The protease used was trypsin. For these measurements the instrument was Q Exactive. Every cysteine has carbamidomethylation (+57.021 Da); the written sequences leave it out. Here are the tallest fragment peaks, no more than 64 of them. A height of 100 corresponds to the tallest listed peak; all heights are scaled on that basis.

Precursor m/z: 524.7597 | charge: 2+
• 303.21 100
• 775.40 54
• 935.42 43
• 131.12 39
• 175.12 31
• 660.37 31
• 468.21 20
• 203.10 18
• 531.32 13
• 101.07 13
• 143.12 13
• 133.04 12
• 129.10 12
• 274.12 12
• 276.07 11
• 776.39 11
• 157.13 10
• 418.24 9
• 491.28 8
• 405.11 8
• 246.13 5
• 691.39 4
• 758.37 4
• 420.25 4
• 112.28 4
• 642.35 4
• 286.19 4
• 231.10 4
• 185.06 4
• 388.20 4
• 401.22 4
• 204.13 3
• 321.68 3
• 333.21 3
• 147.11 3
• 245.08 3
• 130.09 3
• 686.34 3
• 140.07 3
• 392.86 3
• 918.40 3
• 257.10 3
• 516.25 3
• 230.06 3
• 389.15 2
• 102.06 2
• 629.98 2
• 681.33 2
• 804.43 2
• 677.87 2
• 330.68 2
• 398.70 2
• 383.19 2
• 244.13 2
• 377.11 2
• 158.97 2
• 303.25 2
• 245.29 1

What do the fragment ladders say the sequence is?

The uncharged mass of the precursor at m/z 524.7597 (2+) is 1047.505 Da.

y series read C-terminus first; origin at water plus a proton (19.018):
y1 175.12: +156.10 = R
y2 303.21: +128.09 = K
y3 418.24: +115.03 = D
y4 531.32: +113.08 = L/I
y5 660.37: +129.05 = E
y6 775.40: +115.03 = D
y7 935.42: +160.02 = C(+57.02)
Gap between the last y ion and the whole peptide (MH+): 113.09 = L/I

b ladder from the N-terminus, baseline proton = 1.007:
b2 274.12: +273.11 = a gap consistent with C(+57.02) + L/I, or S + W
b3 389.15: +115.03 = D

Match = LCDELDKR, mass (calc.) = 1047.502 Da. The ladders do not distinguish L from I.

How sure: almost certain
Labelled peaks: y1 at 175.12; y2 at 303.21; y3 at 418.24; y4 at 531.32; y5 at 660.37; y5^2 at 330.68; y6 at 775.40; y6^2 at 388.20; y7 at 935.42; y7^2 at 468.21; b2 at 274.12; b3 at 389.15; y2-NH3 at 286.19; y3-NH3 at 401.22; y5-H2O at 642.35; y5-H2O^2 at 321.68; y6-NH3 at 758.37; y7-NH3 at 918.40; a2 at 246.13; precursor-NH3^2 at 516.25; int(DK) at 244.13; int(DE) at 245.08; int(CD) at 276.07; int(CDE) at 405.11; imm(E) at 102.06; imm(C(cam)) at 133.04